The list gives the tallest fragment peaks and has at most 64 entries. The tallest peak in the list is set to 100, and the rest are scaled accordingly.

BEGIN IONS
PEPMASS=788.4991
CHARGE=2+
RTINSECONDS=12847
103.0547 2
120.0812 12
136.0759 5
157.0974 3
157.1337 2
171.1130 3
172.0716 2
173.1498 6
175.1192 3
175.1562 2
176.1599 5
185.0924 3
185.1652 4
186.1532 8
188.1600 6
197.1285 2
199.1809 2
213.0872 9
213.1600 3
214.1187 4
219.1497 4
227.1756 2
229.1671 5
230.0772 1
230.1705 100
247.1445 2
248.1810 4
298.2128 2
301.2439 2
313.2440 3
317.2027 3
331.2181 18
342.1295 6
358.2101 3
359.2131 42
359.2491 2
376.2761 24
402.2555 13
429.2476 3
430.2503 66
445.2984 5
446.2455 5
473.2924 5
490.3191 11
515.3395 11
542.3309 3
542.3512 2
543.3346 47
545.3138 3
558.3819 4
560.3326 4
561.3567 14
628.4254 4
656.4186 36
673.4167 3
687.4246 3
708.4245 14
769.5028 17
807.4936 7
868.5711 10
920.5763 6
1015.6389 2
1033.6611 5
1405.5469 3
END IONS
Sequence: (tmt)-EAILLVFANK(tmt)
How sure: moderate
Other candidates: (tmt)-EALLLVFANK(tmt) [very low]
I/L variants: identical fragment masses.
Measured neutral mass: 1574.984 Da
Fragment annotation (top candidate):
| m/z | ion |
|---|---|
| 120.0812 | immonium F |
| 185.1652 | int(LV-28) |
| 199.1809 | int(IL-28) |
| 213.1600 | int(LV) |
| 219.1497 | int(VF-28) |
| 227.1756 | int(IL) |
| 230.1705 | intact tag |
| 247.1445 | int(VF) |
| 298.2128 | int(AIL) |
| 331.2181 | a1 |
| 359.2131 | b1 |
| 359.2491 | y1-17 |
| 376.2761 | y1 |
| 402.2555 | a2 |
| 430.2503 | b2 |
| 473.2924 | y2-17 |
| 490.3191 | y2 |
| 515.3395 | a3 |
| 543.3346 | b3 |
| 561.3567 | y3 |
| 628.4254 | a4 |
| 656.4186 | b4 |
| 708.4245 | y4 |
| 769.5028 | b5 |
| 807.4936 | y5 |
| 868.5711 | b6 |
| 920.5763 | y6 |
| 1015.6389 | b7 |
| 1033.6611 | y7 |

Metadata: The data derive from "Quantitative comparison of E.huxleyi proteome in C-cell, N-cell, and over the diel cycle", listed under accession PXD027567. In terms of species, the sample is from Emiliania huxleyi. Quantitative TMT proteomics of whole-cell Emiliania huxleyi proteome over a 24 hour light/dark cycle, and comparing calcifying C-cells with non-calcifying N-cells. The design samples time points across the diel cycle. The protease used was trypsin. Fragmentation: HCD; instrument: Q Exactive HF.